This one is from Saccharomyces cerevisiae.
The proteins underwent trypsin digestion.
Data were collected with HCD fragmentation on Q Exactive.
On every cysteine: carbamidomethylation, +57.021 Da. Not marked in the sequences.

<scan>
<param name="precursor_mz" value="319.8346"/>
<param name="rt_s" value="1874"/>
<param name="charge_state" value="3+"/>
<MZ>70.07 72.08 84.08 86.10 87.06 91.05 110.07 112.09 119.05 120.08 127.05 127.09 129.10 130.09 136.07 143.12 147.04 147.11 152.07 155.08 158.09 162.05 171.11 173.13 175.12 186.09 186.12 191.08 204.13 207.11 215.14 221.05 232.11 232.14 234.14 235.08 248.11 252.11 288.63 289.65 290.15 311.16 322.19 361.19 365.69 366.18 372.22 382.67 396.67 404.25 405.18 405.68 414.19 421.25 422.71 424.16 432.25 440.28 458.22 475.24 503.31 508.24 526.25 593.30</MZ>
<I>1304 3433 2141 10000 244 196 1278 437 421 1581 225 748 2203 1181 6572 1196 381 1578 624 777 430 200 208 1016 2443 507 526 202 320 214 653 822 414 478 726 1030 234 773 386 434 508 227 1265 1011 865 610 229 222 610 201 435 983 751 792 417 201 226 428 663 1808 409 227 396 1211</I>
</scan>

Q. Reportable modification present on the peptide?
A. No, nothing to report.

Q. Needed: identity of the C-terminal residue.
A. It is arginine (R).

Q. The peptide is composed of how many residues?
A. 8 residues long.

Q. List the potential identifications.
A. {"LNHGDVFR": 0.99}

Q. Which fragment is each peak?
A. imm. V 72.08, imm. L/I 86.10, imm. N 87.06, imm. H 110.07, imm. R-NH3 112.09, imm. F 120.08, y1-NH3 158.09, y1 175.12, y2 322.19, y6^2 365.69, b4-NH3 405.18, y7-NH3^2 414.19, y3 421.25, y7^2 422.71, y5 593.30

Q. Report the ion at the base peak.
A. The identity of the m/z 86.10 peak is imm. L/I: the immonium ion of leucine or isoleucine.

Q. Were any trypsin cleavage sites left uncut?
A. Zero missed sites.